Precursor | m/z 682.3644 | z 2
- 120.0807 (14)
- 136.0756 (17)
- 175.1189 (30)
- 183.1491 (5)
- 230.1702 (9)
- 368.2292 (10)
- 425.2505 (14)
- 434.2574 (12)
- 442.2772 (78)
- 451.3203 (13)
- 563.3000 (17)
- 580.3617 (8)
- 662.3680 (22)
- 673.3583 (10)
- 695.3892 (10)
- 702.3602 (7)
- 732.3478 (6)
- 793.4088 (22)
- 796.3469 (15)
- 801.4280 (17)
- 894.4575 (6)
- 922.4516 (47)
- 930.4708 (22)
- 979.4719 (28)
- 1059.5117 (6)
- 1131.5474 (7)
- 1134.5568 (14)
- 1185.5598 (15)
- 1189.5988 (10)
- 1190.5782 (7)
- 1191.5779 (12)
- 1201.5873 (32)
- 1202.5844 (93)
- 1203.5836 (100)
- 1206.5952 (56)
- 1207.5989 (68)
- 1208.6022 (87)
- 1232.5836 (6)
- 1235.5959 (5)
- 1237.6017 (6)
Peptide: (+304.21)-EEVMEGPLR, probability 99%
PTMs: a TMTpro tag on the N-terminus
Molecular formula: C52[13C]7H99N13[15N]2O19S
Calculated monoisotopic mass: 1362.7138 Da
Backbone bonds with an ion: 7 of 8
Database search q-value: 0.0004
Taxon: Mus musculus
Order taken from the database: P7-L8
Peaks accounted for: 175.1189 y1+ | 442.2772 y4+ | 702.3602 y6+ | 801.4280 y7+ | 930.4708 y8+ | 434.2574 b1+ | 563.3000 b2+ | 662.3680 b3+ | 793.4088 b4+ | 922.4516 b5+ | 979.4719 b6+ | 1189.5988 b8+ | 368.2292 y3-NH3+ | 425.2505 y4-NH3+ | 894.4575 a5+ | 673.3583 p-H2O++

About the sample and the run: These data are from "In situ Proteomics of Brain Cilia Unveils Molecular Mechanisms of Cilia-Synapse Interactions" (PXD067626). Sampled organism(s): Mus musculus. Recorded for this sample: extract: streptavidin-enriched biotinylated proteins; fraction: fraction 2. The protein sample was treated with trypsin for digestion. Precursors were fragmented using HCD.